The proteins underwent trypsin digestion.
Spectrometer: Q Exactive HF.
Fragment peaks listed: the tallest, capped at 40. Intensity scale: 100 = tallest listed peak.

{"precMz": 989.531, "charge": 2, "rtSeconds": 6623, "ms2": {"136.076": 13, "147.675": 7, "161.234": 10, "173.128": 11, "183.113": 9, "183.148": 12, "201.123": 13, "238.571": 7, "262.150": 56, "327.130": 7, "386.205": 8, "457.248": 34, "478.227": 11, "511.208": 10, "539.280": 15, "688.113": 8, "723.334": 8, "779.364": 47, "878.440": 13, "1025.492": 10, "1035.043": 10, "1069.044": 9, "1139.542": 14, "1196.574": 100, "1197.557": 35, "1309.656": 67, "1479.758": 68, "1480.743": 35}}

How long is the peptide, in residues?
It has 19 residues.

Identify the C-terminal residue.
It is arginine (R).

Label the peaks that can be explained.
262.150,y2 +SR
478.227,y4 +TD
779.364,y7 +GML
878.440,y8 +V
1025.492,y9 +F
1139.542,y10 +N
1196.574,y11 +G
1309.656,y12 +L
1479.758,y14 +GL
201.123,b2 +SL
386.205,b4 +AN
183.113,b2-H2O
539.280,b6-NH3
173.128,a2

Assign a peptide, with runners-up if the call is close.
SLANLGLLGNFVGMLTDSR (0.90)

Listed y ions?
y2, y4, y7, y8, y9, y10, y11, y12 and y14.

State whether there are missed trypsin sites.
None present.

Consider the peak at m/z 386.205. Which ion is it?
m/z 386.205 = b4; the first 4 residues (SLAN), charge 1+.

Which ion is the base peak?
It is y11 at m/z 1196.574: the last 11 residues (GNFVGMLTDSR), charge 1+.